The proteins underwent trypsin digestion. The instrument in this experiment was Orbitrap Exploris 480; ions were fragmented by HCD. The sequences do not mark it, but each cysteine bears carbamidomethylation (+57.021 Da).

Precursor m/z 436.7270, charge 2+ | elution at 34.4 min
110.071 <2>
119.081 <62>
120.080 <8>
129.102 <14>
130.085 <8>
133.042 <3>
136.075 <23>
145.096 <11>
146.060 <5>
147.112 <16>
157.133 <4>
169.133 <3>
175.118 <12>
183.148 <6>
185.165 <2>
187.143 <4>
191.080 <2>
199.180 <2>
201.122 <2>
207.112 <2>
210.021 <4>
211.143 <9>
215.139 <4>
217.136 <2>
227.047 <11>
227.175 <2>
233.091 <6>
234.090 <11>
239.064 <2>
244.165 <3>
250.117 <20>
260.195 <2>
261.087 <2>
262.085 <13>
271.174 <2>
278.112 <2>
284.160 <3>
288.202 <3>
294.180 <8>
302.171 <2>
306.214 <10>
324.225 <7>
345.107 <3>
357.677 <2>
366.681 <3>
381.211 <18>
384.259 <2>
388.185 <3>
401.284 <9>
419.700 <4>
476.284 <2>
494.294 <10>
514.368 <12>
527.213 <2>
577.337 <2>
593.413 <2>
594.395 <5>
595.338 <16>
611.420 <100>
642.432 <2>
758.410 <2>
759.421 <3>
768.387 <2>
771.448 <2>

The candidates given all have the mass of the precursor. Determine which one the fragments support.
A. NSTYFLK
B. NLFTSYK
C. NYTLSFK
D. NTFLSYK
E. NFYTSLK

Candidate C, NYTLSFK.

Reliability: firm
Labelled peaks: {"y1": 147.112, "y2": 294.180, "y3": 381.211, "y4": 494.294, "y5": 595.338, "y6": 758.410, "b2": 278.112, "y1-H2O": 129.102, "y1-NH3": 130.085, "y4-H2O": 476.284, "y5-H2O": 577.337, "b2-NH3": 261.087, "a2": 250.117, "int TLS-H2O": 284.160, "int TLS": 302.171, "imm. F": 120.080, "imm. Y": 136.075}